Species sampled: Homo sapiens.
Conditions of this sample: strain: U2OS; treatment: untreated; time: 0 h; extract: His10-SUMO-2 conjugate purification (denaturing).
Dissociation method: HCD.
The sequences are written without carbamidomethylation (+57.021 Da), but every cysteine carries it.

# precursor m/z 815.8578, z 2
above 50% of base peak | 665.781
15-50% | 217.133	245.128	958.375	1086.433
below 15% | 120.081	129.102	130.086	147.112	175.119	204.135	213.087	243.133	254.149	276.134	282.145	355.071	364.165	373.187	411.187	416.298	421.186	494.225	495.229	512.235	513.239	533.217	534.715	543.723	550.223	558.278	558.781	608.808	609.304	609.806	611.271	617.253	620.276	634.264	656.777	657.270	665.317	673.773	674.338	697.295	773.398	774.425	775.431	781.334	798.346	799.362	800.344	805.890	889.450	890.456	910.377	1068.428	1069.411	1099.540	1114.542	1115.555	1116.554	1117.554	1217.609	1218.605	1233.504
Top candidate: [Carbamyl]-EKPFQCTFEGCGK (prob. 90%)
Modifications: carbamylation on the N-terminus; Chemical formula: C69H103N19O23S2; Monoisotopic mass: 1629.6916 Da; Intensity explained: 67%
Peak labels: 665.781 -> y11^2 | 217.133 -> int. PF-CO | 958.375 -> y8 | 245.128 -> int. PF | 1086.433 -> y9 | 373.187 -> int. PFQ | 798.346 -> y7 | 421.186 -> y4 | 1233.504 -> y10 | 1069.411 -> y9-NH3 | 697.295 -> y6 | 657.270 -> y11-NH3^2 | 534.715 -> y9-H2O^2 | 204.135 -> y2 | 617.253 -> y10^2 | 550.223 -> y5 | 543.723 -> y9^2 | 129.102 -> y1-H2O | 147.112 -> y1 | 533.217 -> int. PFQC | 656.777 -> y11-H2O^2 | 276.134 -> int. FQ | 364.165 -> y3 | 1068.428 -> y9-H2O | 120.081 -> immonium F | 634.264 -> int. PFQCT | 781.334 -> int. PFQCTF | 130.086 -> y1-NH3